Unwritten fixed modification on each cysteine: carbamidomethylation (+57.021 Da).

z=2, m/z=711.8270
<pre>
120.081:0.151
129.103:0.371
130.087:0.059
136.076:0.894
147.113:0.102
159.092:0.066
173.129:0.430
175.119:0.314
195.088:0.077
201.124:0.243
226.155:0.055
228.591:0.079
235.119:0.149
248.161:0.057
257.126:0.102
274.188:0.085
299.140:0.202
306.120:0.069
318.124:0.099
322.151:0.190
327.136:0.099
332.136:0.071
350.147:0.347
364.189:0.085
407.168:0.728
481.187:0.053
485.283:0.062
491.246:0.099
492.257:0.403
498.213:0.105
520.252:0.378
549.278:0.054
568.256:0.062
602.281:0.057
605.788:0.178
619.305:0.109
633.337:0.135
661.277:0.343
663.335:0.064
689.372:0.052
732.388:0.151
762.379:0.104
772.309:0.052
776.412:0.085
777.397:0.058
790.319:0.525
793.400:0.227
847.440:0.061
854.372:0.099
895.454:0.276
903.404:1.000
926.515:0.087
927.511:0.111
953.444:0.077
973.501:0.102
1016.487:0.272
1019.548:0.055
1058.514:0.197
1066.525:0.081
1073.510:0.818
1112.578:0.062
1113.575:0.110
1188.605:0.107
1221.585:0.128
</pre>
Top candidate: [Gln->pyro-Glu]-QTHGILEYYCR
Estimated confidence: 99%
PTMs: cyclisation to pyroglutamate on the N-terminus
Precursor error: -0.2 ppm
Share of listed intensity explained: 61%
Backbone bonds with an ion: 8 of 10
Protein match: Probable ATP-dependent RNA helicase DDX41 (DDX41, Q9UJV9)
Position in protein: 272-282
Species: Homo sapiens
Fragment assignments: [(136.076, "imm. Y"), (175.119, "y1"), (195.088, "internal-HG"), (299.140, "internal-YY-CO"), (318.124, "y2-NH3"), (322.151, "a3"), (327.136, "internal-YY"), (332.136, "b3-H2O"), (350.147, "b3"), (407.168, "b4"), (481.187, "y3-NH3"), (492.257, "a5"), (498.213, "y3"), (520.252, "b5"), (605.788, "y9(2+)"), (633.337, "b6"), (661.277, "y4"), (762.379, "b7"), (772.309, "y5-H2O"), (790.319, "y5"), (903.404, "y6"), (1016.487, "y7"), (1073.510, "y8")]

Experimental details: Taxon: Homo sapiens. Sample details: material: stress granule immunoprecipitate; genotype: FUS P525L; treatment: anti-GFP pull-down (GFP-G3BP1); stress: sodium arsenite 0.5 mM. Digestion: trypsin. These are HCD spectra acquired on Orbitrap Exploris 480.